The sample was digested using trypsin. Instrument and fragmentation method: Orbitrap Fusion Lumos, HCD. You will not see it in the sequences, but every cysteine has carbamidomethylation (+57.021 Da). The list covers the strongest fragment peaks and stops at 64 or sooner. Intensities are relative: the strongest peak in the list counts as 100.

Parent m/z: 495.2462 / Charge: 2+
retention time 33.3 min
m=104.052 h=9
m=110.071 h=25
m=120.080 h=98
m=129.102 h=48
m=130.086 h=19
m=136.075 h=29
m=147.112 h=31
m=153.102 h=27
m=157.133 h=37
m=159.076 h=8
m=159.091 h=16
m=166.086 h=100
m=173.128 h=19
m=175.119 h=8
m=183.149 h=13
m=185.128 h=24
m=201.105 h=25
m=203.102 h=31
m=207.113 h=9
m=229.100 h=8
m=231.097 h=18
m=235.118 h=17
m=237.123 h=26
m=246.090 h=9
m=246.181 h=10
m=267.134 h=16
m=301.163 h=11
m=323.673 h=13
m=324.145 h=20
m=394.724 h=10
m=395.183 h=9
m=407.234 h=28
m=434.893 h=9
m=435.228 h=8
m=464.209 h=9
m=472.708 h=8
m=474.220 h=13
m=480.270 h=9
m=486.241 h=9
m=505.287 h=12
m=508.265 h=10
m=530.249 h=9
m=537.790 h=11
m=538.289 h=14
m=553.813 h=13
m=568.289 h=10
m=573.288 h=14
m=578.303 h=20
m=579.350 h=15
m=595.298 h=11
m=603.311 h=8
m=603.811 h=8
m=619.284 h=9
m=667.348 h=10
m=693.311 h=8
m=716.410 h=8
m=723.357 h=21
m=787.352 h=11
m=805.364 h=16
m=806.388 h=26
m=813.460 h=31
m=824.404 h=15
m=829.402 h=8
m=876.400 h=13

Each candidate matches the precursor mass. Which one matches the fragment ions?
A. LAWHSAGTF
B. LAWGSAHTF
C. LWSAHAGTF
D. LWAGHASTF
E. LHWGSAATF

(A)
Per candidate, the matched b and y ions number 10 for A, 8 for B, 6 for C, 6 for D and 5 for E.

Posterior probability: 99%
Matched peaks: 166.086 y1+ +F; 267.134 y2+ +T; 619.284 y6+; 805.364 y7+ +W; 876.400 y8+ +A; 185.128 b2+ +LA; 508.265 b4+ +WH; 595.298 b5+ +S; 723.357 b7+ +AG; 824.404 b8+ +T; 464.209 y5-H2O+; 787.352 y7-H2O+; 806.388 b8-H2O+; 157.133 a2+; 480.270 a4+; 486.241 precursor-H2O++; 395.183 AWH internal; 110.071 immonium H; 120.080 immonium F; 159.091 immonium W